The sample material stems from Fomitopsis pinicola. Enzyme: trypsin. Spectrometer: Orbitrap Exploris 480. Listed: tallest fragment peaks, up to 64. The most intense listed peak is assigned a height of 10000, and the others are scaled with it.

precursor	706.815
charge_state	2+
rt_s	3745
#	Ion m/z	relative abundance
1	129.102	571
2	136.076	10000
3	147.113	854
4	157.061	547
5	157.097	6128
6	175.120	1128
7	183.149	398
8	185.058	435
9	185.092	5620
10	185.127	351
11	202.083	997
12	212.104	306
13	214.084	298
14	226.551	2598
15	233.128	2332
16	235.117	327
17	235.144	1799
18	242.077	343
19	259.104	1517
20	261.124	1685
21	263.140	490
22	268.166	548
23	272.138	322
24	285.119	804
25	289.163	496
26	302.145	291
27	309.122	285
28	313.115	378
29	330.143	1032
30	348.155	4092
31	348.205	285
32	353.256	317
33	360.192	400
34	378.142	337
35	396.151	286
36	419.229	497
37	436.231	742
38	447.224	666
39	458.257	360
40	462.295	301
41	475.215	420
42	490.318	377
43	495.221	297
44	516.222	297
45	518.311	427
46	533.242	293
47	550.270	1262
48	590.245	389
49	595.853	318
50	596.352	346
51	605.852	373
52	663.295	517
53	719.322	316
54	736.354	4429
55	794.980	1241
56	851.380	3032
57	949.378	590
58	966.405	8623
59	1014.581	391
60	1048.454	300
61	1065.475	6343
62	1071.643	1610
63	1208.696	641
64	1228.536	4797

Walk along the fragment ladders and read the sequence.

The precursor at m/z 706.815, charge 2+, has a neutral mass of 1411.615 Da.

y ladder from the C-terminus, baseline water + proton = 19.018:
y1 175.120: +156.102 = R
y2 289.163: +114.043 = N
y3 436.231: +147.068 = F
y4 550.270: +114.039 = N
y5 736.354: +186.084 = W
y6 851.380: +115.026 = D
y7 966.405: +115.025 = D
y8 1065.475: +99.070 = V
y9 1228.536: +163.061 = Y
Gap from the last y ion to MH+: 184.09 = a gap consistent with P + S

The b series is read from the N-terminus and starts from a proton (1.007):
b2 185.092: +184.085 = a gap consistent with P + S
b3 348.155: +163.063 = Y
b4 447.224: +99.069 = V

Result: [184.085 Da]YVDDWNFNR, incomplete where a mass is shown.

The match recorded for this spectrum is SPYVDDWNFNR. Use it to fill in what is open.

184.085 = SP (calculated 184.085)
Its calculated mass is 1411.616 Da, and the precursor gives 1411.615.

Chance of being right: 0.99
Marked peaks:
136.076: imm(Y)
157.097: a2+
175.120: y1+
185.092: b2+
233.128: int(PY-CO)
235.144: int(YV-CO)
261.124: int(PY)
263.140: int(YV)
272.138: y2-NH3+
289.163: y2+
330.143: b3-H2O+
348.155: b3+
360.192: int(PYV)
419.229: a4+
436.231: y3+
447.224: b4+
475.215: int(PYVD)
533.242: y8++
550.270: y4+
590.245: int(PYVDD)
663.295: y10++
719.322: y5-NH3+
736.354: y5+
851.380: y6+
949.378: y7-NH3+
966.405: y7+
1048.454: y8-NH3+
1065.475: y8+
1228.536: y9+
Another precursor seems to contribute: SNGATVPIGIHPSNVVITTIK (3+), giving y1+ 147.113, b2+ 202.083, b3+ 259.104, y4+ 462.295, y10+ 1071.643, y11+ 1208.696